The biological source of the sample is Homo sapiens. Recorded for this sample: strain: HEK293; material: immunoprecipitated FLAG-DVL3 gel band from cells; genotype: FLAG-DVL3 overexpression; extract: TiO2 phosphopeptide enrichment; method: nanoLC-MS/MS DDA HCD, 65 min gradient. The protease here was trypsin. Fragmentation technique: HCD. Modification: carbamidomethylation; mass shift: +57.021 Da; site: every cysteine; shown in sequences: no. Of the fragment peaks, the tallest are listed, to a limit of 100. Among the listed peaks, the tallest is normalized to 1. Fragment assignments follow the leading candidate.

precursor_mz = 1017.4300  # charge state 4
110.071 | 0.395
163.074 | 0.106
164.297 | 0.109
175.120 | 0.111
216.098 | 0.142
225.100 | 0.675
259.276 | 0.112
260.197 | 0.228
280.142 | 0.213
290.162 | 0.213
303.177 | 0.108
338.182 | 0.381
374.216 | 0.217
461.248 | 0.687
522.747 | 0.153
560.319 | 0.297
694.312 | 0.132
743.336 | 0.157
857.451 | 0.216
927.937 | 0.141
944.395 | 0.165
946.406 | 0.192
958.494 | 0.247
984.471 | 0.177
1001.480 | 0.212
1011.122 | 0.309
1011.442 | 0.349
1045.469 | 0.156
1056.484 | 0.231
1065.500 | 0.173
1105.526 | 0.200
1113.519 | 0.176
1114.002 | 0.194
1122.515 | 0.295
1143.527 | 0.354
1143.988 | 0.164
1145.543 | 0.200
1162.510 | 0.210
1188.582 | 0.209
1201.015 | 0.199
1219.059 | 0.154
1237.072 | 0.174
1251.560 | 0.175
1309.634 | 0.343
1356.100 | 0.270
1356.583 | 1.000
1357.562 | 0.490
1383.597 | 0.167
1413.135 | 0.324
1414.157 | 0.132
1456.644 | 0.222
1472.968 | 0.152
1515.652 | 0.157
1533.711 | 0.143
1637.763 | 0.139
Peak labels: 461.248 [y4]; 110.071 [immonium H]; 1309.634 [b13]; 560.319 [y5]; 958.494 [y9-H3PO4]; 1056.484 [y9]; 374.216 [y3]; 857.451 [y8-H3PO4]; 1162.510 [b23++]; 1188.582 [y11-H3PO4]; 1113.519 [b23-H3PO4++]; 1383.597 [y12-H2O]; 1515.652 [y13]; 1219.059 [b24++]; 216.098 [b3]; 927.937 [b20-H3PO4++]; 694.312 [b21+++]; 175.120 [y1]; 303.177 [y2]
Match: TGGIGDSRPPSFHPHAGGGS[+79.9663]QENLDNDTETDS[+79.9663]LVSAQR (weak) or TGGIGDSRPPSFHPHAGGGSQENLDNDT[+79.9663]ETDS[+79.9663]LVSAQR (very weak) or TGGIGDS[+79.9663]RPPSFHPHAGGGSQENLDNDTETDS[+79.9663]LVSAQR (very weak) or TGGIGDSRPPS[+79.9663]FHPHAGGGSQENLDNDTETDS[+79.9663]LVSAQR (very weak)
The peaks do not settle the modification site.
Organism: Homo sapiens
Neutral mass: 4065.691 Da